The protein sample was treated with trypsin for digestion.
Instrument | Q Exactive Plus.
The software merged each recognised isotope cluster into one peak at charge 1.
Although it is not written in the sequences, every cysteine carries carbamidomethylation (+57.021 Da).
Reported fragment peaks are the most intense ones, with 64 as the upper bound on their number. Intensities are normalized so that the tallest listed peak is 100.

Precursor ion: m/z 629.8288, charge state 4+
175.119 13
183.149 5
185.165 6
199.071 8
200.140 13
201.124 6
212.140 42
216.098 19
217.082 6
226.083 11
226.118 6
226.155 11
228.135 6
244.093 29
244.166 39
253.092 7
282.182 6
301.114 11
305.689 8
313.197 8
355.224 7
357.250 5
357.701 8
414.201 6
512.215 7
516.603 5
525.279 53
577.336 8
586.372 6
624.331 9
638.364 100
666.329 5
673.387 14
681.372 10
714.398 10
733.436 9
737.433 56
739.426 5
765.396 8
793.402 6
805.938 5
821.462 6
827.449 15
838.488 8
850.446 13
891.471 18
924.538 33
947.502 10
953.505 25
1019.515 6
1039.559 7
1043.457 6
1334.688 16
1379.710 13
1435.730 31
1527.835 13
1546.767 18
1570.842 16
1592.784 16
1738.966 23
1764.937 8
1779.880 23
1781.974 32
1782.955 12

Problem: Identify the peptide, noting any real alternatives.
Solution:
* GVRPDLVTDQTSAHDPLHGYLPK: 0.99

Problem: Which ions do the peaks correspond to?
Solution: 199.071 int. TD-18, 201.124 int. VT, 216.098 int. DQ-28, 217.082 int. TD, 226.155 y2-18, 244.093 int. DQ, 244.166 y2, 253.092 int. HD, 313.197 b3, 357.250 y3, 357.701 y6^2, 525.279 b5, 577.336 y5, 624.331 y11^2, 638.364 b6, 666.329 b19^3, 681.372 int. PLHGYL, 714.398 y6, 737.433 b7, 821.462 b8-17, 838.488 b8, 924.538 y8, 953.505 b9, 1039.559 y9, 1334.688 y12, 1435.730 y13, 1546.767 y14-17, 1592.784 b15, 1779.880 y16

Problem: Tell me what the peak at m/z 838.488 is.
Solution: The peak at m/z 838.488 is the ion b8, which here means the first 8 residues (GVRPDLVT), charge 1+.